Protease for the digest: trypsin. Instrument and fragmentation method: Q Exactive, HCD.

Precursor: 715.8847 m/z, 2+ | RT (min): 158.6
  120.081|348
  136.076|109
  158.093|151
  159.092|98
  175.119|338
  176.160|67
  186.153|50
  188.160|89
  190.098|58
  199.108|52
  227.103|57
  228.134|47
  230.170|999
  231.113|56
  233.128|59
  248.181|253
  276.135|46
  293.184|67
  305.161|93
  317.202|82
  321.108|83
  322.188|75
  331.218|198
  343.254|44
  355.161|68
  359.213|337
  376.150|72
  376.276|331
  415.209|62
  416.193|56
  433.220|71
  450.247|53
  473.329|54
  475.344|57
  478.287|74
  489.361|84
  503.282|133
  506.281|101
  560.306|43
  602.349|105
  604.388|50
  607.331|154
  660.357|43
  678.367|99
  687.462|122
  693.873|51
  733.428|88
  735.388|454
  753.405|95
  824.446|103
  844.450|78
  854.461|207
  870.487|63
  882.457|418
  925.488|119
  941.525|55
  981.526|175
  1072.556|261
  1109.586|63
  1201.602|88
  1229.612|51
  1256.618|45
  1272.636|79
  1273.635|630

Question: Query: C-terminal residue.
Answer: R, that is, arginine.

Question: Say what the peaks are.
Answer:
y1 +R: 175.119
y2 +F: 322.188
y3 +Q: 450.247
y6 +GFV: 753.405
y7 +A: 824.446
y8 +T: 925.488
y9 +F: 1072.556
b1 +[TMT6plex]-E: 359.213
b2 +F: 506.281
b3 +T: 607.331
b4 +A: 678.367
b5 +G: 735.388
b6 +F: 882.457
b7 +V: 981.526
b8 +Q: 1109.586
y1-NH3: 158.093
y2-NH3: 305.161
y3-NH3: 433.220
b4-H2O: 660.357
a1: 331.218
a2: 478.287
a6: 854.461
VQ internal: 228.134
QF internal: 276.135
immonium F: 120.081
cleaved tag: 230.170

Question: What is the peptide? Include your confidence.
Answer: [TMT6plex]-EFTAGFVQFR
Chance of being right: 99%

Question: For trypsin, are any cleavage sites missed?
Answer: There are none.